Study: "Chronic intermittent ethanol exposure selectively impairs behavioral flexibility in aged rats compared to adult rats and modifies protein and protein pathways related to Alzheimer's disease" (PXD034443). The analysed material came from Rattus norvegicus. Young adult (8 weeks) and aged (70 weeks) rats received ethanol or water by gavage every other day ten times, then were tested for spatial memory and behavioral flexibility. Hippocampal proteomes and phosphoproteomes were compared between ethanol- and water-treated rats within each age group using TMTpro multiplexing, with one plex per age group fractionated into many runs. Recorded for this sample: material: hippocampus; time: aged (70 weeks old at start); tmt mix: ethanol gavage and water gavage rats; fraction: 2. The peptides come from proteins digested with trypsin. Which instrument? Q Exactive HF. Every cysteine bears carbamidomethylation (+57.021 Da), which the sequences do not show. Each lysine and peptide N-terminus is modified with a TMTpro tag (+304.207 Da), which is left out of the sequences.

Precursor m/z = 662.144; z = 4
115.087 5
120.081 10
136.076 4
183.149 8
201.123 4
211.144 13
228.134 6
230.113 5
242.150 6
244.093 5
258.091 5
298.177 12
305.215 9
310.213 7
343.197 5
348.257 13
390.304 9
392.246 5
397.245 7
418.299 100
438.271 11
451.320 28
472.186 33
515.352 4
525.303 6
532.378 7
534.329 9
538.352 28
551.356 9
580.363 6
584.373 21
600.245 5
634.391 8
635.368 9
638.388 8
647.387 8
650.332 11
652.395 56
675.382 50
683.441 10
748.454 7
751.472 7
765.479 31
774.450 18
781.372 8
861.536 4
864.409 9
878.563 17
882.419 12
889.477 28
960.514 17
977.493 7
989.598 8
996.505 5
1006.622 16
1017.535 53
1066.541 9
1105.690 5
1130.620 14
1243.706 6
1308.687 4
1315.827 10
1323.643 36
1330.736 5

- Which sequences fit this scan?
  {"IPCVDAGLISPLVQLLNSK": "near certain"}

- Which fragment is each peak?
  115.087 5 ?
120.081 10 ?
136.076 4 ?
183.149 8 internal PL-CO
201.123 4 internal IS
211.144 13 internal PL
228.134 6 internal VQ
230.113 5 ?
242.150 6 internal QL
244.093 5 internal DAG
258.091 5 internal PC
298.177 12 internal ISP
305.215 9 intact tag
310.213 7 internal PLV
343.197 5 ?
348.257 13 ?
390.304 9 a1+
392.246 5 ?
397.245 7 internal SPLV
418.299 100 b1+
438.271 11 internal PLVQ
451.320 28 y1+
472.186 33 internal PCVD
515.352 4 b2+
525.303 6 ?
532.378 7 ?
534.329 9 ?
538.352 28 y2+
551.356 9 internal PLVQL
580.363 6 ?
584.373 21 ?
600.245 5 internal PCVDAG
634.391 8 y3-H2O+
635.368 9 y3-NH3+
638.388 8 ?
647.387 8 a3+
650.332 11 ?
652.395 56 y3+
675.382 50 b3+
683.441 10 ?
748.454 7 y4-NH3+
751.472 7 ?
765.479 31 y4+
774.450 18 b4+
781.372 8 ?
861.536 4 y5-NH3+
864.409 9 ?
878.563 17 y5+
882.419 12 ?
889.477 28 b5+
960.514 17 b6+
977.493 7 ?
989.598 8 y6-NH3+
996.505 5 ?
1006.622 16 y6+
1017.535 53 b7+
1066.541 9 ?
1105.690 5 y7+
1130.620 14 b8+
1243.706 6 b9+
1308.687 4 ?
1315.827 10 y9+
1323.643 36 ?
1330.736 5 b10+

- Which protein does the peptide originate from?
  Rap1 GTPase-GDP dissociation stimulator 1 (Rap1gds1, A0A0G2K1D2), residues 83 to 101.

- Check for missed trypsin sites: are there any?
  Missed sites: 0.